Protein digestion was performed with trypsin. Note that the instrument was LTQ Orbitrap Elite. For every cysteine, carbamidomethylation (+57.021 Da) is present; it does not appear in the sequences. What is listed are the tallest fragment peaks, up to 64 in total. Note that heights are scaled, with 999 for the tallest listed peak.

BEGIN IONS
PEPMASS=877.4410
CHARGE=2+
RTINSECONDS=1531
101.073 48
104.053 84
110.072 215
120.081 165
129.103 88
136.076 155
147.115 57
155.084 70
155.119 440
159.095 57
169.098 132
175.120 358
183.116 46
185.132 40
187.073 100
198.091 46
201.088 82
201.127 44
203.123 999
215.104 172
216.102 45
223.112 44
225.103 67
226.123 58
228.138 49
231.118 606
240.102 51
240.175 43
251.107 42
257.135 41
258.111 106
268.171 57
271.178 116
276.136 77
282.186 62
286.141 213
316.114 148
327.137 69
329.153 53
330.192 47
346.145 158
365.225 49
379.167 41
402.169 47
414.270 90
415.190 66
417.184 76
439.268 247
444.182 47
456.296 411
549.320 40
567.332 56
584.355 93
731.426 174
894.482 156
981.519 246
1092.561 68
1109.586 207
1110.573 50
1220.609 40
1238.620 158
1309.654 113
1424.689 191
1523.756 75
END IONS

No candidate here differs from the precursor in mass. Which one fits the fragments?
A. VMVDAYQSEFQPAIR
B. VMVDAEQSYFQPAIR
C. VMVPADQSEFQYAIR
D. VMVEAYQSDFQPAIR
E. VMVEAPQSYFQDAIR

Candidate B: VMVDAEQSYFQPAIR. The b and y ion matches total 9 for A, 12 for B, 4 for C, 7 for D and 4 for E.

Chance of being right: 99%
Labelled peaks: 101.073 (imm Q) | 104.053 (imm M) | 120.081 (imm F) | 136.076 (imm Y) | 169.098 (internal-PA) | 175.120 (y1) | 187.073 (internal-DA) | 201.088 (internal-AE) | 203.123 (a2) | 215.104 (internal-VD) | 231.118 (b2) | 258.111 (internal-EQ) | 271.178 (y2-17) | 276.136 (internal-FQ) | 286.141 (internal-VDA) | 316.114 (internal-DAE) | 346.145 (internal-MVD) | 379.167 (internal-QSY) | 417.184 (internal-MVDA) | 439.268 (y4-17) | 456.296 (y4) | 567.332 (y5-17) | 584.355 (y5) | 731.426 (y6) | 894.482 (y7) | 981.519 (y8) | 1092.561 (y9-17) | 1109.586 (y9) | 1220.609 (y10-18) | 1238.620 (y10) | 1309.654 (y11) | 1424.689 (y12) | 1523.756 (y13)